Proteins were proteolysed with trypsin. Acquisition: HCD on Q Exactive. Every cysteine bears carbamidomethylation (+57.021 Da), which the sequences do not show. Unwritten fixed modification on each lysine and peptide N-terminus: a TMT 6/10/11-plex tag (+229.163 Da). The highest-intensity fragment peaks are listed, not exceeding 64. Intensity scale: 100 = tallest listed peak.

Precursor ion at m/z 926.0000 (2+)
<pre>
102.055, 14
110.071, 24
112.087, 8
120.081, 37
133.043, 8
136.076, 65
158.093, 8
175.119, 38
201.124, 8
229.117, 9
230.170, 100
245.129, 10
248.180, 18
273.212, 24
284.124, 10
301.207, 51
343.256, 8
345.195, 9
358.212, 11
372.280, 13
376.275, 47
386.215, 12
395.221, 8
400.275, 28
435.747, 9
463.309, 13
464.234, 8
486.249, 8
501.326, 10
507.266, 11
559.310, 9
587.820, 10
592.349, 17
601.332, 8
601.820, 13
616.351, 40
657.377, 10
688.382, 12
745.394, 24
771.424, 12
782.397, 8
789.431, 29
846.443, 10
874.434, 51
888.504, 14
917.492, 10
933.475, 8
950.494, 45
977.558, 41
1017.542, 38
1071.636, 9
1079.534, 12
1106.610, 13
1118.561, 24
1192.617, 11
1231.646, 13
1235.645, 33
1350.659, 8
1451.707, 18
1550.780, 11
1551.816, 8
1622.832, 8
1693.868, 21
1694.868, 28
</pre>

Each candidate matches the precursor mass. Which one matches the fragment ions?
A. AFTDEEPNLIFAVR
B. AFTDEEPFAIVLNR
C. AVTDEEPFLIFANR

AVTDEEPFLIFANR, labeled C. Matched b and y ions stand at 3 for A, 4 for B and 16 for C.

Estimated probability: 0.99
Assigned peaks: 102.055 (imm E); 112.087 (imm R-NH3); 120.081 (imm F); 158.093 (y1-NH3); 175.119 (y1); 201.124 (internal VT); 230.170 (intact tag); 245.129 (internal PF); 273.212 (a1); 301.207 (b1); 358.212 (internal PFL); 372.280 (a2); 400.275 (b2); 501.326 (b3); 507.266 (y4); 616.351 (b4); 745.394 (b5); 846.443 (a6); 874.434 (b6); 917.492 (precursor-NH3++); 977.558 (y8); 1106.610 (y9); 1118.561 (b8); 1231.646 (b9); 1235.645 (y10); 1350.659 (y11); 1451.707 (y12); 1550.780 (y13)
Likely interfering peptide: TVSGNTVEYALTDLEPATEYTLR [z=3] - 688.382 (b5); 789.431 (b6); 888.504 (b7); 950.494 (y8); 1017.542 (b8); 1079.534 (y9); 1192.617 (y10)